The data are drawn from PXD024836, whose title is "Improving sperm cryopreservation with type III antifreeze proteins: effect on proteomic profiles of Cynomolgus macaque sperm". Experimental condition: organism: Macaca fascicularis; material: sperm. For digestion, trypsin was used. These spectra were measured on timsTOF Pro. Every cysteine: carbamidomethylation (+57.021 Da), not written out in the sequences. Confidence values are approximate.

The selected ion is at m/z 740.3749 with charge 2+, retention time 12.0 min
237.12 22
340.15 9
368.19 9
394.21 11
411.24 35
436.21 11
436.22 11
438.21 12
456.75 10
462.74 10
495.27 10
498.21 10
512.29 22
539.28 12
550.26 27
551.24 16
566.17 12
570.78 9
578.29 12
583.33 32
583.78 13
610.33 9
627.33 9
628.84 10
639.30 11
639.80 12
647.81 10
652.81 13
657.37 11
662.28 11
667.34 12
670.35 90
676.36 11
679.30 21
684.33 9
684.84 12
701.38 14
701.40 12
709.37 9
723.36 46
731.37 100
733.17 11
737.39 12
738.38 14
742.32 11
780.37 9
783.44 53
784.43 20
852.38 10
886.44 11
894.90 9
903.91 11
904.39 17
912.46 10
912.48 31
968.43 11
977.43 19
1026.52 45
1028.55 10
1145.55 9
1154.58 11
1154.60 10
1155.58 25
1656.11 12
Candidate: EPVQNEISATHVR
Estimated confidence: secure, 99%
Other candidates: none
Modified residues: none | Error: -8.4 ppm | Matched intensity: 48% | Neutral mass: 1478.735 Da | Stretches of unproven order: E1-P2, H11-R13
Peak labels:
237.12 22 n/a
340.15 9 n/a
368.19 9 n/a
394.21 11 y3-NH3
411.24 35 y3
436.21 11 n/a
436.22 11 b4-H2O
438.21 12 n/a
456.75 10 y8++
462.74 10 n/a
495.27 10 y4-NH3
498.21 10 n/a
512.29 22 y4
539.28 12 n/a
550.26 27 b5-H2O
551.24 16 b5-NH3
566.17 12 n/a
570.78 9 n/a
578.29 12 n/a
583.33 32 y5
583.78 13 n/a
610.33 9 n/a
627.33 9 y11++
628.84 10 n/a
639.30 11 n/a
639.80 12 n/a
647.81 10 n/a
652.81 13 n/a
657.37 11 n/a
662.28 11 n/a
667.34 12 y12-NH3++
670.35 90 y6
676.36 11 n/a
679.30 21 b6-H2O
684.33 9 n/a
684.84 12 n/a
701.38 14 n/a
701.40 12 n/a
709.37 9 n/a
723.36 46 n/a
731.37 100 precursor-H2O++
733.17 11 n/a
737.39 12 n/a
738.38 14 n/a
742.32 11 n/a
780.37 9 n/a
783.44 53 y7
784.43 20 n/a
852.38 10 n/a
886.44 11 n/a
894.90 9 n/a
903.91 11 n/a
904.39 17 n/a
912.46 10 n/a
912.48 31 y8
968.43 11 n/a
977.43 19 n/a
1026.52 45 y9
1028.55 10 n/a
1145.55 9 n/a
1154.58 11 y10
1154.60 10 n/a
1155.58 25 n/a
1656.11 12 n/a